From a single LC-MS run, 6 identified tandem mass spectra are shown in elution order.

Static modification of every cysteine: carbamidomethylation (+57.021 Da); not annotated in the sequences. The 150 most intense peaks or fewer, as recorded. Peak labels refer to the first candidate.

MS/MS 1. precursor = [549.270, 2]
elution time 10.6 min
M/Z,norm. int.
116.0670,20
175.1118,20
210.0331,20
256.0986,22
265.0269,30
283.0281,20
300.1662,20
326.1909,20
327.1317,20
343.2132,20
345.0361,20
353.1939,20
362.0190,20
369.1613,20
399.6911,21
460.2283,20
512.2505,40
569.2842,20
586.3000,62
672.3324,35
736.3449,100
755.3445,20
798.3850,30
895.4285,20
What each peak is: 343.2132 y3+; 586.3000 y5+; 798.3850 y7+; 399.6911 y7++; 300.1662 b2+; 512.2505 b4+; 755.3445 b6+; 326.1909 y3-NH3+; 569.2842 y5-NH3+; 369.1613 b6-H2O++; 327.1317 int(PDN)
Candidate: [+42.0106]-TRPDNEPAR
Est. probability: 90%
Calculated mass: 1096.5261 Da | Order not fixed by the main ion series: T1-R2, P3-D4, N5-E6, P7-R9

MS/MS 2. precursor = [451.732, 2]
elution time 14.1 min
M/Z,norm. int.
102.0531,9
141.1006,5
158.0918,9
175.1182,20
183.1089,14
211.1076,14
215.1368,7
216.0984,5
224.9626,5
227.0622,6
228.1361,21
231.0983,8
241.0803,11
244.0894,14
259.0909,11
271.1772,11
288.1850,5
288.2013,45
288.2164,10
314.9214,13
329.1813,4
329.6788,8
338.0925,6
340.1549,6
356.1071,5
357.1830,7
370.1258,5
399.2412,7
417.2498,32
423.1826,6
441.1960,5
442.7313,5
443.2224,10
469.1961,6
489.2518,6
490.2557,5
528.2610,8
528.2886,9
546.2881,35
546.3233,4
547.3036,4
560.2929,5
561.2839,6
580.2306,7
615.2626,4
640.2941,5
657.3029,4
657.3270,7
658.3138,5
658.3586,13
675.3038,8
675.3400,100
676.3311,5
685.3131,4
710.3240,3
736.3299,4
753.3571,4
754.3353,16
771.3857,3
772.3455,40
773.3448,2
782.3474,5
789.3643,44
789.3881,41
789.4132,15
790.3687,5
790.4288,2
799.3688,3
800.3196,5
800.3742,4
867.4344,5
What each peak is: 175.1182 y1+; 288.2013 y2+; 417.2498 y3+; 546.2881 y4+; 675.3400 y5+; 789.3643 y6+; 228.1361 b2+; 357.1830 b3+; 615.2626 b5+; 158.0918 y1-NH3+; 271.1772 y2-NH3+; 399.2412 y3-H2O+; 528.2886 y4-H2O+; 657.3270 y5-H2O+; 658.3138 y5-NH3+; 772.3455 y6-NH3+; 211.1076 b2-NH3+; 340.1549 b3-NH3+; 469.1961 b4-NH3+; 710.3240 b6-H2O+; 329.1813 a3+; 442.7313 precursor-H2O++; 443.2224 precursor-NH3++; 231.0983 int(EE-CO); 241.0803 int(EE-H2O); 259.0909 int(EE); 773.3448 y6-NH3+ isotope; 790.3687 y6+ isotope
Candidate: LNEEELR
Est. probability: 99%
Calculated mass: 901.4505 Da | Order not fixed by the main ion series: none

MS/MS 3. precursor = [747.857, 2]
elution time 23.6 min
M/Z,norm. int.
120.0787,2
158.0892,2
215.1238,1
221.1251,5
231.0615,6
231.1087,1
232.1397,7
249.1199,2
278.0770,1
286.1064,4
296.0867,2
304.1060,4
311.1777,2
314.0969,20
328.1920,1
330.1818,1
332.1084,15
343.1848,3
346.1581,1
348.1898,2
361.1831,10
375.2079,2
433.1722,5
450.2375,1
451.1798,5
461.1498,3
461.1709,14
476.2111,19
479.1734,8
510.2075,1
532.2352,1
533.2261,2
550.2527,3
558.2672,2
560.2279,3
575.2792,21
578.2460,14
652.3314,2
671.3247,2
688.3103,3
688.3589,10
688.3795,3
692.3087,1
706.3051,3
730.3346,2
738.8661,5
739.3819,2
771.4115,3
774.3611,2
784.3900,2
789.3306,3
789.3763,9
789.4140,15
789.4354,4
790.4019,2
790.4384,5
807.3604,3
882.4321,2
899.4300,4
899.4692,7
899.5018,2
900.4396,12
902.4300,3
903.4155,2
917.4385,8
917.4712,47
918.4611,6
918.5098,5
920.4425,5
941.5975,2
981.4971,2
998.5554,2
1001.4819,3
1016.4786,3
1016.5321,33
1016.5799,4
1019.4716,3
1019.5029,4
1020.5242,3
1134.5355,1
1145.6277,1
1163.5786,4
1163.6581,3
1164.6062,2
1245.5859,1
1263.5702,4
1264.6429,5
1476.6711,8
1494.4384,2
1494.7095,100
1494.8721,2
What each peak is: 232.1397 y2+; 361.1831 y3+; 476.2111 y4+; 575.2792 y5+; 688.3589 y6+; 789.4140 y7+; 917.4712 y8+; 1016.5321 y9+; 1264.6429 y11+; 231.0615 b2+; 332.1084 b3+; 479.1734 b4+; 578.2460 b5+; 706.3051 b6+; 807.3604 b7+; 920.4425 b8+; 1019.5029 b9+; 1134.5355 b10+; 1263.5702 b11+; 671.3247 y6-NH3+; 771.4115 y7-H2O+; 899.4692 y8-H2O+; 900.4396 y8-NH3+; 450.2375 y8-H2O++; 314.0969 b3-H2O+; 461.1709 b4-H2O+; 560.2279 b5-H2O+; 789.3306 b7-H2O+; 902.4300 b8-H2O+; 903.4155 b8-NH3+; 1001.4819 b9-H2O+; 1245.5859 b11-H2O+; 451.1798 a4+; 550.2527 a5+; 738.8661 precursor-H2O++; 1494.7095 precursor+; 330.1818 int(TFV-H2O); 348.1898 int(TFV); 120.0787 immonium F
Candidate: DDTFVQTLVDEGR
Est. probability: 99%
Calculated mass: 1493.6998 Da | Order not fixed by the main ion series: G12-R13

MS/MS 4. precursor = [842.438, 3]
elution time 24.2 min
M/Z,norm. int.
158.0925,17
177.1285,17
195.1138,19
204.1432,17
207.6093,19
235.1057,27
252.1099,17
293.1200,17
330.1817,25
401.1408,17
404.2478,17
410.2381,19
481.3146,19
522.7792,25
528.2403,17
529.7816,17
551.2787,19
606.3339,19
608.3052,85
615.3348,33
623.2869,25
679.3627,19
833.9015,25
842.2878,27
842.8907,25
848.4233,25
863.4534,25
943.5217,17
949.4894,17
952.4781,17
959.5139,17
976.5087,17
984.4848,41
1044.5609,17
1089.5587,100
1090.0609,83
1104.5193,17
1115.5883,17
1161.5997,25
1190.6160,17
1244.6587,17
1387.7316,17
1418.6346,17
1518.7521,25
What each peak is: 404.2478 y4+; 551.2787 y5+; 608.3052 y6+; 863.4534 y9+; 984.4848 y20++; 1089.5587 y22++; 235.1057 b2+; 943.5217 b9+; 959.5139 b19++; 1161.5997 b23++; 330.1817 b3-H2O+; 410.2381 int(PLAQ); 1090.0609 y22++ isotope
Candidate: FSIPLAQVSPHDVAEAAIAGM[+15.9949]LSGK
Est. probability: 90%
Calculated mass: 2524.2996 Da | Order not fixed by the main ion series: F1-S2, P4-L5, A6-S9, P10-A16, A17-A19, L22-S23, G24-K25

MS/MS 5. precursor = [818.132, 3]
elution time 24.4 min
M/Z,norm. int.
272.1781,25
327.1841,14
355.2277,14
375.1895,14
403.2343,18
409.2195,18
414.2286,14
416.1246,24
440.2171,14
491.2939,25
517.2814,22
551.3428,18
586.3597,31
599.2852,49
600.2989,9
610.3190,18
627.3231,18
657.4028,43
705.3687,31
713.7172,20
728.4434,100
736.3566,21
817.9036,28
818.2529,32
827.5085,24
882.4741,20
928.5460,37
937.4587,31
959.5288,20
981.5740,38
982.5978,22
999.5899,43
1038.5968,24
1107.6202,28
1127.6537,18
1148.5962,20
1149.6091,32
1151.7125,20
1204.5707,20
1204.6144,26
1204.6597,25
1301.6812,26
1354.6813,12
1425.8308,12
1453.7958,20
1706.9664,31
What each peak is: 586.3597 y5+; 657.4028 y6+; 728.4434 y7+; 827.5085 y8+; 928.5460 y9+; 999.5899 y10+; 1127.6537 y12+; 981.5740 b9+; 491.2939 b9++; 1038.5968 b10+; 1453.7958 b15+; 1706.9664 b18-H2O+
Candidate: LAREEGLLVGISSGAATVAALQVAR
Est. probability: 90%
Calculated mass: 2451.3809 Da | Order not fixed by the main ion series: L1-V9, I11-S13, G14-A15, L21-R25

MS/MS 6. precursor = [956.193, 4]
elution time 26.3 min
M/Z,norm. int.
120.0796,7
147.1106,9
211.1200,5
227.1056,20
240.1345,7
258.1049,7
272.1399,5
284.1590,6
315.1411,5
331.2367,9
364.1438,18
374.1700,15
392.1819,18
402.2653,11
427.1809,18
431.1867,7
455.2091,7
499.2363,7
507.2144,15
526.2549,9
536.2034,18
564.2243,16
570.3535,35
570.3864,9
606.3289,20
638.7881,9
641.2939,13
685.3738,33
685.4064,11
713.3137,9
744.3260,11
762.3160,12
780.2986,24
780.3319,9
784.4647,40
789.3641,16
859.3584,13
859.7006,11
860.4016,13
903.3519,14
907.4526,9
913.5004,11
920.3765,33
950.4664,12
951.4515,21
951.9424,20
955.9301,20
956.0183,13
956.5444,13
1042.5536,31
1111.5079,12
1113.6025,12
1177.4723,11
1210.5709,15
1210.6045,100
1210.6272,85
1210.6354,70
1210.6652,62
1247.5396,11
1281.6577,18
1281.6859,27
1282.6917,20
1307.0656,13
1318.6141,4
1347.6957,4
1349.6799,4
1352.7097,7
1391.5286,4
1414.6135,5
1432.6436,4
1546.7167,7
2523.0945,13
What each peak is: 147.1106 y1+; 331.2367 y3+; 402.2653 y4+; 570.3535 y6+; 784.4647 y8+; 913.5004 y9+; 1042.5536 y10+; 1210.6354 y12+; 1281.6577 y13+; 1352.7097 y14+; 907.4526 y18++; 1349.6799 y27++; 392.1819 b3+; 507.2144 b4+; 564.2243 b5+; 780.2986 b7+; 227.1056 b2-H2O+; 374.1700 b3-H2O+; 920.3765 b9-H2O+; 1177.4723 b12-H2O+; 2523.0945 b25-H2O+; 240.1345 int(AAP); 427.1809 int(PAEE); 526.2549 int(PAEEV); 120.0796 immonium F
Candidate: [+42.0106]-TTFDGDTSAGEAVDLTEANAFQDAAAPAEEVDPAAALK
Est. probability: 90%
Calculated mass: 3820.7439 Da | Order not fixed by the main ion series: T1-F3, D6-T7, S8-E11, A12-A20, F21-A24, P27-A28, V31-D32, P33-A34, A36-L37

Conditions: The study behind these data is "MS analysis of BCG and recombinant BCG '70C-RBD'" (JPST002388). The study checks expression of a recombinant fusion protein (MPB70 C-terminal region with the SARS-CoV-2 spike receptor-binding domain) in Mycobacterium bovis BCG. Culture filtrate and cell lysate of parental BCG and recombinant BCG 70C-RBD were separated by SDS-PAGE, and bands near 40 and 60 kDa were analysed by LC-MS/MS. Sauton medium cultures; culture filtrate and cell lysate separated by SDS-PAGE; 40 and 60 kDa bands excised, reduced, alkylated, in-gel trypsin digestion; nanoLC on TripleTOF 5600+ in data-dependent mode. Experimental condition: organism: Mycobacterium bovis BCG; medium: Sauton medium; extract: SDS-PAGE gel band, in-gel trypsin digest. Cleavage enzyme: trypsin. The experiment used TripleTOF 5600 as its mass spectrometer.